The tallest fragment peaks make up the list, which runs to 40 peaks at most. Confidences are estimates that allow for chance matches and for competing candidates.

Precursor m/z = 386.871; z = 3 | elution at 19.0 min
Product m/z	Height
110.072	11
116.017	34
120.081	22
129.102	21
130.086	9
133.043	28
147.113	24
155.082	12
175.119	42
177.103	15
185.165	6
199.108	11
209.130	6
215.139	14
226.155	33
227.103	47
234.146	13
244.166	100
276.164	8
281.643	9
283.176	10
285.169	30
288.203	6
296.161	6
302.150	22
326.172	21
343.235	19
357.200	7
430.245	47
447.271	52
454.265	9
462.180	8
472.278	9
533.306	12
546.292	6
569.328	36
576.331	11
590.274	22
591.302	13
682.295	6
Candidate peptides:
1) KPGFC(+57.02)PEVPK: 0.99
PTMs: carbamidomethylation on C5
Theoretical neutral mass: 1157.5903 Da
Bond coverage: 8 of 9
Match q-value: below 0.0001
Observed mass: 1157.591 Da
What each peak is: y(1) = 147.11 | y(2) = 244.17 | y(3) = 343.24 | y(4) = 472.28 | y(5) = 569.33 | y(5)++ = 285.17 | b(2) = 226.16 | b(3) = 283.18 | b(4) = 430.25 | b(5) = 590.27 | y(1)-H2O = 129.10 | y(1)-NH3 = 130.09 | y(4)-H2O = 454.27 | y(5)-H2O++ = 276.16 | b(2)-NH3 = 209.13 | int. PG = 155.08 | int. PE-CO = 199.11 | int. PE = 227.10 | int. PGF = 302.15 | int. PEV = 326.17 | int. PGFC(+57.02) = 462.18 | F immonium = 120.08 | C(cam) immonium = 133.04

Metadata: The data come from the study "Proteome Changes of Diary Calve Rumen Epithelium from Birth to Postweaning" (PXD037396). Derived from Bos taurus. The study follows how the rumen epithelium of dairy calves changes in protein make-up from birth to after weaning. Male Holstein calves were sampled at day 0, 30, 60 and 90 of age, five per age. Their rumen epithelium was profiled by label-free shotgun proteomics. Sample details: strain: Holstein; material: rumen epithelium. Digestion enzyme: trypsin. The fragmentation method was HCD, and the measurements were made on Q Exactive HF.